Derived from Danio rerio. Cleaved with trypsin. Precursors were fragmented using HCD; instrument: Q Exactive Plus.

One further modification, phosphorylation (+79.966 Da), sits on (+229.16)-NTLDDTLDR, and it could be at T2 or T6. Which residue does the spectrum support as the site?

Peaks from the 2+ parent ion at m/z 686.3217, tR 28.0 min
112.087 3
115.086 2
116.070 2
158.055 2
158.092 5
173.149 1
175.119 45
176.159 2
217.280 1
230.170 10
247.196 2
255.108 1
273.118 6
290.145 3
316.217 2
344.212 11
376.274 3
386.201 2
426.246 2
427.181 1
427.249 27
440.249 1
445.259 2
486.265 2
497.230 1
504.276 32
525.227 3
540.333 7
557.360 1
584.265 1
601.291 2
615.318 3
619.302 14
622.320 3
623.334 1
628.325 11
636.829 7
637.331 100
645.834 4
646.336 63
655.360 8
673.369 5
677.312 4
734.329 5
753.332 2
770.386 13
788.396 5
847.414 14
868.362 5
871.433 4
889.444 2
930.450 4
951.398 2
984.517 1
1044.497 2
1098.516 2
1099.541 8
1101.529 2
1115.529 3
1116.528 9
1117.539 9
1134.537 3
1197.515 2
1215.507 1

The position is T2, as in (+229.16)-NT(+79.97)LDDTLDR. Take y4 at 504.276, y5 at 619.302 and y7 at 847.414: this evidence fits T2 and not T6.

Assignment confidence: 99%
Assigned peaks: {"y1 +R": 175.12, "y2 +D": 290.15, "y4 +TL": 504.28, "y5 +D": 619.30, "y6 +D": 734.33, "y7 +L": 847.41, "b1 +(+229.16)-N": 344.21, "b2 +T(+79.97)": 525.23, "b4 +LD": 753.33, "b5 +D": 868.36, "b8 +TLD": 1197.52, "y1-NH3": 158.09, "y2-NH3": 273.12, "y3-NH3": 386.20, "y4-H2O": 486.27, "y5-H2O": 601.29, "y8-H3PO4": 930.45, "b2-H3PO4": 427.25, "b3-H3PO4": 540.33, "b4-H3PO4": 655.36, "b5-H3PO4": 770.39, "b6-H3PO4": 871.43, "b6-H2O": 951.40, "b7-H3PO4": 984.52, "b8-H3PO4": 1099.54, "a1": 316.22, "a2": 497.23, "precursor-H3PO4(2+)": 637.33, "precursor-H2O(2+)": 677.31, "R-NH3 immonium": 112.09, "cleaved tag": 230.17}